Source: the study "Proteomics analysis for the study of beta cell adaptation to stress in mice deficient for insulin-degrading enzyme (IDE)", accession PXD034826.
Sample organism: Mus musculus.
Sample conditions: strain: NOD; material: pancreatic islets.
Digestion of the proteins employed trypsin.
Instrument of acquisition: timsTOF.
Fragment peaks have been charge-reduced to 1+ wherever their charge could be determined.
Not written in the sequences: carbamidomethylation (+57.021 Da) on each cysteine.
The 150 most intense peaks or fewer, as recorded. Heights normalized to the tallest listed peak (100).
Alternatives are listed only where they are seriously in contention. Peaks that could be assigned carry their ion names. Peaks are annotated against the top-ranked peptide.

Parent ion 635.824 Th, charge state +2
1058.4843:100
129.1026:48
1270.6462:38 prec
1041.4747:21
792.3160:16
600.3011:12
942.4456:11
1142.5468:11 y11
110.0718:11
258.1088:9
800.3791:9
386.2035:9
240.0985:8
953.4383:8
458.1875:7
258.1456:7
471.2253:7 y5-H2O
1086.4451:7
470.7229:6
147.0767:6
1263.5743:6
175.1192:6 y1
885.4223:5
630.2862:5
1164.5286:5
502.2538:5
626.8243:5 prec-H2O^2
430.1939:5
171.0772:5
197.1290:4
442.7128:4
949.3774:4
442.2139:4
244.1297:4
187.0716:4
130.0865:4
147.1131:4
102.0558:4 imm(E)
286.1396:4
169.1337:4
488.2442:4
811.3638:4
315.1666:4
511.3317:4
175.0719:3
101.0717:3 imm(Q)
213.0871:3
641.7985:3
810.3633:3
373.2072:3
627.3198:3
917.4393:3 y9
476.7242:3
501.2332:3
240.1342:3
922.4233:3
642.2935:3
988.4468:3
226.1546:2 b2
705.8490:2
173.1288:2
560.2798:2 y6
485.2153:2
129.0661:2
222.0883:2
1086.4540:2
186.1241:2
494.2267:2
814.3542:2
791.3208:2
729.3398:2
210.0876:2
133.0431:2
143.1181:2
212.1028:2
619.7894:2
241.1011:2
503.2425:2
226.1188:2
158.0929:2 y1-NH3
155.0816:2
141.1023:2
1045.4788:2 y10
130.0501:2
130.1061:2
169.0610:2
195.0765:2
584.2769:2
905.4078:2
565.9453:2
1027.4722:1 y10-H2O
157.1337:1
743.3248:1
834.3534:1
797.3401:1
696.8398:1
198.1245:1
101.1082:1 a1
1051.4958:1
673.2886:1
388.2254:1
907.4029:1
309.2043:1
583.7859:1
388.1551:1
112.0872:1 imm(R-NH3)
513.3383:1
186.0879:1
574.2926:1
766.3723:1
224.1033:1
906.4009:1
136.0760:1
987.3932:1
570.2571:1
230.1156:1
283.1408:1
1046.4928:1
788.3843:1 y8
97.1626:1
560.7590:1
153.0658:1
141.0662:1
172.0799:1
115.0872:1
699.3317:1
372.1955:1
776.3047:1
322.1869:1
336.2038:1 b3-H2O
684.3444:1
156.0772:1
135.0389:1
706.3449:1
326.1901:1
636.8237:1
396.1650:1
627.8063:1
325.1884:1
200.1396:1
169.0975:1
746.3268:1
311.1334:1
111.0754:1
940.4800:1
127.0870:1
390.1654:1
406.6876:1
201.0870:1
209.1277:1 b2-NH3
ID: KPQEEVAGGAER - good, 90%
Calculated monoisotopic mass: 1269.6313 Da | From protein: G-protein coupled receptor-associated sorting protein 2 (Gprasp2, Q8BUY8) | Precursor neutral mass: 1269.633 Da | Residues the ladder does not order: E5-V6, A7-E11